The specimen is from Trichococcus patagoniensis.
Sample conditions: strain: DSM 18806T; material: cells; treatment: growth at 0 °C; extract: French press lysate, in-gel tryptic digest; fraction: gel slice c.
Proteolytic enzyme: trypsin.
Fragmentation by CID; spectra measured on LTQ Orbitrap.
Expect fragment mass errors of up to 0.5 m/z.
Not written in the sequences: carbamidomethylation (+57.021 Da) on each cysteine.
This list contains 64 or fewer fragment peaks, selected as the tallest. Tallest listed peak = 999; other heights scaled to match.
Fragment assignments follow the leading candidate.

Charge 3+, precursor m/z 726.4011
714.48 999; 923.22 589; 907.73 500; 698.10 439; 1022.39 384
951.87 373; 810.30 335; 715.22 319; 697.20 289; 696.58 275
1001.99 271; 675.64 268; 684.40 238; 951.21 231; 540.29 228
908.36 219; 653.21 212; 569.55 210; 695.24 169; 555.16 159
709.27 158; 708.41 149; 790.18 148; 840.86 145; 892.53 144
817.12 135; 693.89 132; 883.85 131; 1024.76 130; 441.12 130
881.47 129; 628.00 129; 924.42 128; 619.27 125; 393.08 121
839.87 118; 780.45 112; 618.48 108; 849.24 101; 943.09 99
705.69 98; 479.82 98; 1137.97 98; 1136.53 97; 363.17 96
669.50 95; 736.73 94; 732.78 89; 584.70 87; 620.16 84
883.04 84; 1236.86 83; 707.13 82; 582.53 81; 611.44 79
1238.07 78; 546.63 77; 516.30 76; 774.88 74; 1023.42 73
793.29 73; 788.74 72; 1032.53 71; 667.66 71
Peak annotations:
363.17 → b3+
393.08 → y3+
628.00 → b13++
667.66 → y13++
684.40 → b14++
695.24 → y6+
715.22 → b7+
732.78 → b15-H2O++
788.74 → y15++
793.29 → y7-NH3+
810.30 → y7+
883.85 → b18-H2O++
907.73 → y18++
923.22 → y8+
924.42 → y8+ isotope
951.87 → y19++
1001.99 → b20++
1022.39 → y9+
1023.42 → y9+ isotope
Candidate sequences:
  QFSPAAIKAGAIVIDNTSAFR	99%
Modified residues: none
Intensity explained: 37%
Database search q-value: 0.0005
Protein match: Aspartate-semialdehyde dehydrogenase (asd, A0A2T5IRF1)
Position in protein: 81-101
Organism: Trichococcus patagoniensis
Observed mass: 2176.181 Da